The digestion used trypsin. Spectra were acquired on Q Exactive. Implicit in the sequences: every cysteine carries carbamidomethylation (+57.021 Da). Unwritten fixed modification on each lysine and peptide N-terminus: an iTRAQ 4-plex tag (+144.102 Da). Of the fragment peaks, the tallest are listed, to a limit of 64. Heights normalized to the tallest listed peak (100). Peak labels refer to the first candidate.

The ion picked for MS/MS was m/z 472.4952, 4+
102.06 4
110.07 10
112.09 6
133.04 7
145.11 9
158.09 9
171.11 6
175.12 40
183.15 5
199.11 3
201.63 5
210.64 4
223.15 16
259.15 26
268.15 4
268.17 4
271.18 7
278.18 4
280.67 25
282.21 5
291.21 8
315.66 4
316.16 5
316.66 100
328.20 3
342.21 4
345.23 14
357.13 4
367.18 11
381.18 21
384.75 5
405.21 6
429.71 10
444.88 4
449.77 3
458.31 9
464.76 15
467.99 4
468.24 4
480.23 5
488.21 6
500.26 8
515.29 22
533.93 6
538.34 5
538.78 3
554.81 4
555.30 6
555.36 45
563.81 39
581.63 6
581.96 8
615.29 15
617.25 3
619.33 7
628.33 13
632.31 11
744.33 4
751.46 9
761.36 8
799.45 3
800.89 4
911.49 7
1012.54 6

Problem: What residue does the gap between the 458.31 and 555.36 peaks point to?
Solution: Gap 97.05: proline (P), residue mass 97.05.

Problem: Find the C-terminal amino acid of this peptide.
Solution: Residue: arginine (R).

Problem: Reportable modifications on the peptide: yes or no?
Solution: Nope.

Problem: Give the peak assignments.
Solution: 102.06 imm E, 112.09 imm R-NH3, 133.04 imm C(cam), 145.11 tag ion, 158.09 y1-NH3+, 171.11 int. LG, 175.12 y1+, 199.11 int. PT, 201.63 b2++, 259.15 b3++, 268.17 int. PLG, 271.18 y2-NH3+, 278.18 y5++, 316.66 b4++, 328.20 y3-NH3+, 345.23 y3+, 381.18 b5++, 384.75 y7++, 429.71 b6++, 444.88 b10+++, 458.31 y4+, 464.76 y8++, 467.99 prec-H2O++++, 468.24 prec-NH3++++, 480.23 b7++, 500.26 b3-NH3+, 515.29 y9++, 533.93 b13+++, 538.34 y5-NH3+, 554.81 y10-H2O++, 555.30 y10-NH3++, 555.36 y5+, 563.81 y10++, 615.29 b4-NH3+, 619.33 y11-H2O++, 628.33 y11++, 632.31 b4+, 744.33 b5-NH3+, 751.46 y7-NH3+, 761.36 b5+, 911.49 y8-NH3+, 1012.54 y9-NH3+

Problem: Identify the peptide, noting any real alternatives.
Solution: TRDDEPTCGRPLGIR, 99%

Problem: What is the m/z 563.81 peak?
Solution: m/z 563.81, ion y10++, the last 10 residues (PTCGRPLGIR), charge 2+.

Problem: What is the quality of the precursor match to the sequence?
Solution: Using the theoretical m/z of 472.4960, one obtains an error of -1.8 ppm.